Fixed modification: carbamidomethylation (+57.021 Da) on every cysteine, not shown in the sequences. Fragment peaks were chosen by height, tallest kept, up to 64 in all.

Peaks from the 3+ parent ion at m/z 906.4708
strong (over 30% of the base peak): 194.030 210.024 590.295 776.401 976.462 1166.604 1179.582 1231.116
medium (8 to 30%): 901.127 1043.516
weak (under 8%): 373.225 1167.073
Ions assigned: y10 = 1179.582 | b9 = 1166.604 | y13++ = 776.401 | y10++ = 590.295 | y20++ = 1231.116 | y17++ = 1043.516 | internal PFK = 373.225
What it could be: {"KKEFVEIYEPFKPQQSVEQAHR": "60%", "other": "40%"}

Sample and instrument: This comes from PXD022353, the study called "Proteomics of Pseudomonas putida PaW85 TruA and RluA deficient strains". The sample was prepared from Pseudomonas putida KT2440. Experimental condition: strain: PaW85 (KT2440 isogenic); material: whole cells; genotype: wild type; medium: M9 glucose + casamino acids; time: mid-log phase. The protease here was trypsin. Mass spectrometer used: LTQ Orbitrap XL.